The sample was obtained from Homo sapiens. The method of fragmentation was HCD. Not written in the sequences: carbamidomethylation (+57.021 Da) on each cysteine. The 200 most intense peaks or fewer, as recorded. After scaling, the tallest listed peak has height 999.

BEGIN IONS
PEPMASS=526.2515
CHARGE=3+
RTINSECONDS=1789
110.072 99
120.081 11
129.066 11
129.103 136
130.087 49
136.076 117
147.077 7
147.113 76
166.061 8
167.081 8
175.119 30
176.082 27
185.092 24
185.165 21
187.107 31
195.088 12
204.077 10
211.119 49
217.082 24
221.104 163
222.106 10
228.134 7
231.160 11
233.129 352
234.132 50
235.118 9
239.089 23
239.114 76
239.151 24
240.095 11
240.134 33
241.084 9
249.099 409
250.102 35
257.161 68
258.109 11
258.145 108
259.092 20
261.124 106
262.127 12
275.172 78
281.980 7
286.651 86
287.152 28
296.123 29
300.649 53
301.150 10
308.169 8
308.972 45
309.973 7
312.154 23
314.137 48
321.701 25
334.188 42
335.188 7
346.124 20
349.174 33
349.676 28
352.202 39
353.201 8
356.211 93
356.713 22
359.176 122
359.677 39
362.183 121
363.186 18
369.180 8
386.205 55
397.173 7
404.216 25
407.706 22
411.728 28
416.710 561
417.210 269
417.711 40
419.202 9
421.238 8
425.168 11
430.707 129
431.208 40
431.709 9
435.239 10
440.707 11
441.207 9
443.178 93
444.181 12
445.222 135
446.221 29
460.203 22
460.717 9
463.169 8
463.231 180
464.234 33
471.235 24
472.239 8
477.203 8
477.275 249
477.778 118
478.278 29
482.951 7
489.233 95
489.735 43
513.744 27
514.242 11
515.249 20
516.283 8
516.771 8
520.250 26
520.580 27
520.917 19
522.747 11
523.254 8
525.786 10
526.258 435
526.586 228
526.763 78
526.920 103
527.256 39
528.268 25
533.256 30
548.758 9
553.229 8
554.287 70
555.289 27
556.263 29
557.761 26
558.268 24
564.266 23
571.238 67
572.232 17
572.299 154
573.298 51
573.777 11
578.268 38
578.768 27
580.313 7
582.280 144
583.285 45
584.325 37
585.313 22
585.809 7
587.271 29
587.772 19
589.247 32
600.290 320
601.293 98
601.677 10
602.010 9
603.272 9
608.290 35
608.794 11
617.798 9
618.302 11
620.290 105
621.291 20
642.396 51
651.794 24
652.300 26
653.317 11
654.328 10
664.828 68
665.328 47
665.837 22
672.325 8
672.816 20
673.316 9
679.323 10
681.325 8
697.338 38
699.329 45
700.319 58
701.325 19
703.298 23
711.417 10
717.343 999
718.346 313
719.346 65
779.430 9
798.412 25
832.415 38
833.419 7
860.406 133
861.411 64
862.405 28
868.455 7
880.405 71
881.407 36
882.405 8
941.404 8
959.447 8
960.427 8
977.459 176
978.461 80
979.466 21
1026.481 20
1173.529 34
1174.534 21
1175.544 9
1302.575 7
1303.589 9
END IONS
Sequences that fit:
1. [-17.0265]-QHLTHPYPSEEQK (prob. 99%)
Mods: cyclisation to pyroglutamate on the N-terminus
Chemical formula: C70H101N19O23
Monoisotopic mass: 1575.7318 Da
Precursor error: +0.6 ppm
Intensity explained: 68%
Bond coverage: 11 of 12
Precursor neutral mass: 1575.733 Da
Stretches of unproven order: Q1-H2
Matched peaks: 110.072 imm H | 129.103 y1-H2O | 130.087 y1-NH3 | 136.076 imm Y | 147.113 y1 | 167.081 internal PS-H2O | 185.092 internal PS | 211.119 internal TH-CO | 217.082 internal SE | 221.104 a2 | 222.106 a2 M+1 | 233.129 internal PY-CO | 234.132 internal PY-CO M+1 | 235.118 internal HP | 239.114 internal TH | 241.084 internal EE-H2O | 249.099 b2 | 250.102 b2 M+1 | 257.161 y2-H2O | 258.109 internal EQ | 258.145 y2-NH3 | 259.092 internal EE | 261.124 internal PY | 262.127 internal PY M+1 | 275.172 y2 | 296.123 internal PSE-H2O | 300.649 b5++ | 301.150 b5++ M+1 | 314.137 internal PSE | 334.188 a3 | 335.188 a3 M+1 | 346.124 internal SEE | 349.174 b6++ | 349.676 b6++ M+1 | 352.202 internal HLT | 359.176 y6++ | 359.677 y6++ M+1 | 362.183 b3 | 363.186 b3 M+1 | 386.205 y3-H2O | 404.216 y3 | 430.707 b7++ | 431.208 b7++ M+1 | 431.709 b7++ M+2 | 435.239 a4 | 440.707 y7++ | 441.207 y7++ M+1 | 443.178 internal PSEE | 444.181 internal PSEE M+1 | 445.222 b4-H2O | 446.221 b4-H2O M+1 | 463.231 b4 | 464.234 b4 M+1 | 477.203 internal YPSE | 489.233 y8++ | 489.735 y8++ M+1 | 513.744 b9-H2O++ | 514.242 b9-H2O++ M+1 | 515.249 y4-H2O | 520.250 precursor-H2O+++ | 520.580 precursor-NH3+++ | 520.917 precursor-NH3+++ M+1 | 522.747 b9++ | 533.256 y4 | 548.758 y9-H2O++ | 557.761 y9++ | 558.268 y9++ M+1 | 571.238 internal PSEEQ | 572.299 a5 | 573.298 a5 M+1 | 578.268 b10-H2O++ | 578.768 b10-H2O++ M+1 | 582.280 b5-H2O | 583.285 b5-H2O M+1 | 587.271 b10++ | 587.772 b10++ M+1 | 600.290 b5 | 601.293 b5 M+1 | 608.290 y10++ | 608.794 y10++ M+1 | 620.290 y5 | 621.291 y5 M+1 | 651.794 b11++ | 652.300 b11++ M+1 | 664.828 y11++ | 665.328 y11++ M+1 | 697.338 b6 | 699.329 y6-H2O | 700.319 y6-NH3 | 701.325 y6-NH3 M+1 | 703.298 internal PYPSEE | 717.343 y6 | 718.346 y6 M+1 | 719.346 y6 M+2 | 832.415 a7 | 833.419 a7 M+1 | 860.406 b7 | 861.411 b7 M+1 | 880.405 y7 | 881.407 y7 M+1 | 882.405 y7 M+2 | 959.447 y8-H2O | 960.427 y8-NH3 | 977.459 y8 | 978.461 y8 M+1 | 979.466 y8 M+2 | 1026.481 b9-H2O | 1173.529 b10 | 1174.534 b10 M+1 | 1175.544 b10 M+2 | 1302.575 b11 | 1303.589 b11 M+1